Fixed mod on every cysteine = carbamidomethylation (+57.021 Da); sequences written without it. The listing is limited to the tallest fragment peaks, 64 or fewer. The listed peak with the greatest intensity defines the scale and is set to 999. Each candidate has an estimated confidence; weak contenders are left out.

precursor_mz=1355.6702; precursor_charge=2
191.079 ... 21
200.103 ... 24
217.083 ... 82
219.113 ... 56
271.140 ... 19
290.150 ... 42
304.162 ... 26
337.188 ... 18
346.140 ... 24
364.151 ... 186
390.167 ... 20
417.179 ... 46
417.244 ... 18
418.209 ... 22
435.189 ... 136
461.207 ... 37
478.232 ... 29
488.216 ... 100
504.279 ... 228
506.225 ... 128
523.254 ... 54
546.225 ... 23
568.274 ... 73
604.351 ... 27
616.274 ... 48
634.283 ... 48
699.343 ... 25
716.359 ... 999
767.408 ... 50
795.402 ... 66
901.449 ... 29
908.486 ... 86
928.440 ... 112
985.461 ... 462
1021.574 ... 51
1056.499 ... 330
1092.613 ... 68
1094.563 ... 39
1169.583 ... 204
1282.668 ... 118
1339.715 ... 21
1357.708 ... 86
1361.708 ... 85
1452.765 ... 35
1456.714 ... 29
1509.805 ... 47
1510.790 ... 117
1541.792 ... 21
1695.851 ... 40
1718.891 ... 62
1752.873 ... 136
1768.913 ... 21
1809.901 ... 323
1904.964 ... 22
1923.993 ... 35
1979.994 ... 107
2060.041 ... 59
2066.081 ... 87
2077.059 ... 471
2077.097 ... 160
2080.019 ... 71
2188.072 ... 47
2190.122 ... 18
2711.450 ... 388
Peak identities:
- 200.103: AQ internal
- 217.083: b2
- 219.113: FA internal
- 271.140: AAQ internal
- 290.150: FAA internal
- 304.162: y2
- 346.140: b3-H2O
- 364.151: b3
- 417.179: b4-H2O
- 417.244: y3
- 418.209: FAAQ internal
- 435.189: b4
- 478.232: a5
- 488.216: b5-H2O
- 504.279: y4
- 506.225: b5
- 616.274: b6-H2O
- 634.283: b6
- 716.359: y6
- 901.449: b9
- 928.440: y8
- 985.461: y9
- 1056.499: y10
- 1169.583: y11
- 1282.668: y12
- 1452.765: y14
- 1509.805: y15
- 1695.851: y17
- 1752.873: y18
- 1809.901: y19
- 1904.964: y20-H2O
- 1979.994: y21
- 2060.041: y22-NH3
- 2077.059: y22
Proposed sequence: SEFAAQPGLGGGEGGLLLAGPDPDSLER
Estimated probability: 0.99
Theoretical neutral mass: 2709.3246 Da
Matched intensity: 71%
Cleavages seen: 20 of 27
Source protein: Phenolphthiocerol synthesis polyketide synthase type I Pks15/1 (SRIMR7_01755, A0ABY3YSW9)
Species: Streptomyces rimosus
Observed mass: 2709.326 Da
Order not shown by the fragments: S1-E2, G8-L9, G12-E13, G15-L16, P21-D22, P23-D24, E27-R28

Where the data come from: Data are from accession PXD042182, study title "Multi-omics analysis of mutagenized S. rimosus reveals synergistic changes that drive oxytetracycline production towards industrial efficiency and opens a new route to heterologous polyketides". The origin of the sample is Streptomyces rimosus subsp. rimosus. Sample conditions: material: cells. Proteins were cut into peptides with trypsin. Mass spectrometer: Q Exactive HF. Processing: isotope clusters collapsed and converted to charge 1; other peaks left as measured.